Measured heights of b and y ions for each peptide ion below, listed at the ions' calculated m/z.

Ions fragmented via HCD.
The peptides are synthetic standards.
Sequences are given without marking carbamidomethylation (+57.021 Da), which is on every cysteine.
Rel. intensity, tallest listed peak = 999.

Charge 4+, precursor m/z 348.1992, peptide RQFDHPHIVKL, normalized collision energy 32
132.102 130 y_1
236.678 50 y_4++
260.197 539 y_2
285.167 629 b_2
305.208 110 y_5++
306.816 20 b_7+++
342.664 220 b_5++
353.734 120 y_6++
359.265 290 y_3
391.191 70 b_6++
432.235 180 b_3
459.720 420 b_7++
472.349 50 y_4
479.777 30 y_8++
516.262 60 b_8++
547.262 999 b_4
565.796 20 b_9++
609.408 50 y_5
684.321 749 b_5
706.461 90 y_6
781.374 20 b_6

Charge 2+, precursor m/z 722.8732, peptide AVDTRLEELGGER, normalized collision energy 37
171.113 60 b_2
175.119 170 y_1
286.140 30 b_3
418.204 50 y_4
529.783 20 y_9++
531.289 120 y_5
543.289 30 b_5
571.296 30 b_11++
580.307 999 y_10++
637.820 30 y_11++
660.331 100 y_6
785.415 40 b_7
789.374 100 y_7
902.458 190 y_8
914.458 90 b_8
1027.542 30 b_9
1084.563 20 b_10
1141.585 40 b_11
1270.627 40 b_12

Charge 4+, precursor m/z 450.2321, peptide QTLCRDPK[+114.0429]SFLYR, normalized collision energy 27
175.119 180 y_1
226.137 30 y_3++
230.114 30 b_2
299.671 40 y_4++
338.182 999 y_2
343.198 30 b_3
371.854 20 b_8+++
451.266 869 y_3
464.256 30 y_6++
512.782 609 y_7++
557.287 40 y_12+++
598.335 400 y_4
648.346 50 y_9++
659.329 60 b_5
685.367 719 y_5
728.362 140 y_10++
774.356 70 b_6
871.409 290 b_7
927.505 30 y_6

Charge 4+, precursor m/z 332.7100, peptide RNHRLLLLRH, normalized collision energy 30
156.077 619 y_1
188.775 120 b_4+++
204.609 40 b_3++
213.135 60 y_3++
226.470 90 b_5+++
264.165 50 b_6+++
269.677 50 y_4++
271.151 130 b_2
282.659 999 b_4++
307.543 40 y_7+++
312.178 340 y_2
339.201 559 b_5++
391.588 130 b_9+++
395.743 629 b_6++
425.262 619 y_3
452.285 210 b_7++
460.811 60 y_7++
508.827 140 b_8++
538.346 220 y_4
651.430 40 y_5

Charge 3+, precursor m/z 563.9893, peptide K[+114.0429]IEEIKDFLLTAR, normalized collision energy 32
175.119 100 y_1
230.648 20 y_4++
246.156 60 y_2
347.204 410 y_3
356.229 120 b_2
360.724 20 y_6++
428.250 30 b_6++
460.288 999 y_4
482.285 250 y_8++
485.272 100 b_3
485.764 120 b_7++
538.827 230 y_9++
559.298 100 b_8++
573.372 559 y_5
603.348 110 y_10++
614.314 160 b_4
615.840 40 b_9++
667.869 899 y_11++
720.440 500 y_6
724.411 350 y_12++
727.398 220 b_5
835.467 999 y_7
963.562 230 y_8
970.520 70 b_7
1076.646 60 y_9
1117.589 60 b_8
1205.689 40 y_10
1230.673 30 b_9
1334.731 20 y_11

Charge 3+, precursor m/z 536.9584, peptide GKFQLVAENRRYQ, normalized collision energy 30
147.076 40 y_1
186.124 210 b_2
333.192 60 b_3
368.696 70 y_5++
461.251 10 b_4
468.736 30 y_7++
494.267 20 b_9++
518.270 130 y_8++
574.335 10 b_5
574.812 200 y_9++
638.841 350 y_10++
673.403 20 b_6
712.376 999 y_11++

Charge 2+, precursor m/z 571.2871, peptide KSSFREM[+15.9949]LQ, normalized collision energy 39
147.076 999 y_1
216.134 133 b_2
260.160 200 y_2
368.193 44 b_6++
407.196 44 y_3
441.711 155 b_7++
450.235 22 b_4
498.253 67 b_8++
606.336 67 b_5
692.340 67 y_5
735.378 89 b_6
839.408 200 y_6
882.414 89 b_7
926.440 311 y_7
1013.472 622 y_8

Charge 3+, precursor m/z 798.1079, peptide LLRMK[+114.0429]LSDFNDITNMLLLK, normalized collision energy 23
147.113 210 y_1
260.197 250 y_2
373.281 180 y_3
435.273 150 b_6++
536.303 180 b_8++
587.829 160 y_10++
609.837 440 b_9++
666.858 480 b_10++
724.372 889 b_11++
731.448 350 y_6
780.914 779 b_12++
831.438 160 b_13++
832.496 999 y_7
869.539 200 b_6
945.580 340 y_8
953.979 230 b_15++
1010.521 310 b_16++
1060.607 370 y_9
1067.063 320 b_17++
1123.605 220 b_18++
1174.650 340 y_10

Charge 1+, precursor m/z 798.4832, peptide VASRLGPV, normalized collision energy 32
171.113 90 b_2
215.139 230 y_2
258.145 20 b_3
272.160 100 y_3
385.245 60 y_4
414.246 460 b_4
527.330 80 b_5
541.346 60 y_5
584.352 100 b_6
628.378 50 y_6
699.415 999 y_7

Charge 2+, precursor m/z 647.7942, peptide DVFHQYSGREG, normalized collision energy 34
215.103 210 b_2
361.183 20 y_3
362.171 30 b_3
418.204 100 y_4
467.212 859 y_8++
467.706 280 b_8++
499.230 170 b_4
505.237 280 y_5
540.747 310 y_9++
545.757 60 b_9++
590.281 80 y_10++
610.278 40 b_10++
627.289 130 b_5
668.300 769 y_6
790.352 40 b_6
796.358 999 y_7
877.384 10 b_7
933.417 390 y_8
934.405 140 b_8
1080.486 130 y_9

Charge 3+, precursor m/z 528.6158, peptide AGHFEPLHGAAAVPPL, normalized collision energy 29
132.102 40 y_1
229.155 410 y_2
266.125 60 b_3
326.207 689 y_3
413.193 20 b_4
445.219 60 b_8++
473.730 80 b_9++
509.249 220 b_10++
542.236 30 b_5
544.767 649 b_11++
580.286 999 b_12++
629.820 280 b_13++
752.373 20 b_7
889.432 10 b_8
1159.564 40 b_12